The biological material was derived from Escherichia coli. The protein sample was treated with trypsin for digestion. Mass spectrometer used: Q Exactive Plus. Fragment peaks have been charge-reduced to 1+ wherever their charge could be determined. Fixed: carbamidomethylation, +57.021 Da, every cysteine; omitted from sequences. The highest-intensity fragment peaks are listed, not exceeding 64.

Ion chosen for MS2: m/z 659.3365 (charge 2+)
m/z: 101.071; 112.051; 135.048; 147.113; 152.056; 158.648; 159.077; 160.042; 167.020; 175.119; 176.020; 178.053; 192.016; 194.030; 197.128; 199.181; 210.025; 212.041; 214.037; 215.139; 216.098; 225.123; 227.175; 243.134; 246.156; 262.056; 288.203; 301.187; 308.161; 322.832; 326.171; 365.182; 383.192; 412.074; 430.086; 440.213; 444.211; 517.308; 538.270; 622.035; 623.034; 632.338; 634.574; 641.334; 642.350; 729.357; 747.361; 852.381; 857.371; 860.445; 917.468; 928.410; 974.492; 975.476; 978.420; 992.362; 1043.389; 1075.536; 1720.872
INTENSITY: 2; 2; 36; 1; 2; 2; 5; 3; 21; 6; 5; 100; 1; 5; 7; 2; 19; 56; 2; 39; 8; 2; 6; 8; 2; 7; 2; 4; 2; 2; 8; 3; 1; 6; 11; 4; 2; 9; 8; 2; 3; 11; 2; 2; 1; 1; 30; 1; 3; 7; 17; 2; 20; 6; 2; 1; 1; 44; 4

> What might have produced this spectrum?
EITGGLDDTQLR (0.99)

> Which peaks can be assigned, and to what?
1075.54: y_10, 215.14: a_2, 747.36: y_6, 974.49: y_9, 917.47: y_8, 632.34: y_5, 517.31: y_4, 243.13: b_2, 538.27: y_10²⁺, 326.17: b_3-H2O, 216.10: internal-TGG, 860.45: y_7, 175.12: y_1, 440.21: b_5-H2O, 365.18: y_6-H2O²⁺, 288.20: y_2, 225.12: b_2-H2O, 101.07: immonium Q, 383.19: b_4-H2O, 729.36: y_6-H2O

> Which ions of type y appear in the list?
y1, y2, y4, y5, y6, y7, y8, y9 and y10.

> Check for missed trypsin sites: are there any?
Zero.